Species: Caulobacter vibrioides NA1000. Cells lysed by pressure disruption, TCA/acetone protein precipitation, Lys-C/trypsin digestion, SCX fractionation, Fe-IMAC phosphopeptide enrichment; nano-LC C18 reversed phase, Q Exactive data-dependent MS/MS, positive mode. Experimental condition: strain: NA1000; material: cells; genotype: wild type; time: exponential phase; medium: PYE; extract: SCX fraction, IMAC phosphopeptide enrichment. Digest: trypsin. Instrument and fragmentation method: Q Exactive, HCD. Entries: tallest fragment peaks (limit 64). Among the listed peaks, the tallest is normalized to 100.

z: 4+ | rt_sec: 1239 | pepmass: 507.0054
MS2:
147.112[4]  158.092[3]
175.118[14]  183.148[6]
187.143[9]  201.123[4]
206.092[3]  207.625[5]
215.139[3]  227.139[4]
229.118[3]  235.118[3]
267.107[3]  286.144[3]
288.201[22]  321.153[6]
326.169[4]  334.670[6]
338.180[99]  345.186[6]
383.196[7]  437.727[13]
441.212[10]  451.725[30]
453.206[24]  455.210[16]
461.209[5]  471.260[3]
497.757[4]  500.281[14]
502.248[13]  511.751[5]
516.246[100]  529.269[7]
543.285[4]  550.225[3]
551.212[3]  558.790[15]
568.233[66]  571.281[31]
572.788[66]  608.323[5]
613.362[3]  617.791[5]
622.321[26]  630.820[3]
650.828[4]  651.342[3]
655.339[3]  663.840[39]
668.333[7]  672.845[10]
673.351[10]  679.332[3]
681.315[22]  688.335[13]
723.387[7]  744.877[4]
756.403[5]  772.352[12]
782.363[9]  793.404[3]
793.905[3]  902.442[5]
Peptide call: SRTPEPPHEIVTLDDYR (confidence 99%)
Modifications: none | Monoisotopic mass: 2023.9963 Da | Precursor mass error: -1.9 ppm | Bond coverage: 13 of 16 | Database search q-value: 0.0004 | Source protein: Alkaline phosphatase (CCNA_00487, A0A0H3C5Z5) | Residues: 196-212
Peak labels: {"y1-NH3+": 158.092, "y1+": 175.118, "int TL-CO": 187.143, "int VT": 201.123, "int TL": 215.139, "int LD": 229.118, "int PH": 235.118, "int HE": 267.107, "b5++": 286.144, "y2-NH3+": 321.153, "b6++": 334.670, "y2+": 338.180, "b3+": 345.186, "b7++": 383.196, "b8++": 451.725, "y3+": 453.206, "int EPPH": 461.209, "y8++": 497.757, "b9++": 516.246, "a5+": 543.285, "y4-H2O+": 550.225, "y4-NH3+": 551.212, "y4+": 568.233, "b5+": 571.281, "b10++": 572.788, "b11++": 622.321, "b12-H2O++": 663.840, "b6+": 668.333, "b12++": 672.845, "b12++ isotope": 673.351, "y11++": 679.332, "y5+": 681.315, "y6+": 782.363, "b8+": 902.442}